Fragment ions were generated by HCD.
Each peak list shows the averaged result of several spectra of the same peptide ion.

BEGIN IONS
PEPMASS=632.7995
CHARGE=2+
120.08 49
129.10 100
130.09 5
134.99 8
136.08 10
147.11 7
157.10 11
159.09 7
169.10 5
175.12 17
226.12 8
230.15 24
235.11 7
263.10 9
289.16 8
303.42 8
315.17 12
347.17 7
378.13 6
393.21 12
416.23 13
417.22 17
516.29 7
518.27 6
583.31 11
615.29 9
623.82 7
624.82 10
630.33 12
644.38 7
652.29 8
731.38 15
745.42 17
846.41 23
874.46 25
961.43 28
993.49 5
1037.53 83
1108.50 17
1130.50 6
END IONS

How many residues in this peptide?
Residues: 11.

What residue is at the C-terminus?
The residue is arginine (R).

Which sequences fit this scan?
{"GVFDDTNVQNR": "99%"}

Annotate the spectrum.
- y1, 175.12
- y2, 289.16
- y3, 417.22
- y4, 516.29
- y5, 630.33
- y6, 731.38
- y7, 846.41
- y8, 961.43
- y9, 1108.50
- b2, 157.10
- a2, 129.10
- int(FD-CO), 235.11
- int(FD), 263.10
- int(TNV), 315.17
- int(FDD), 378.13
- immonium F, 120.08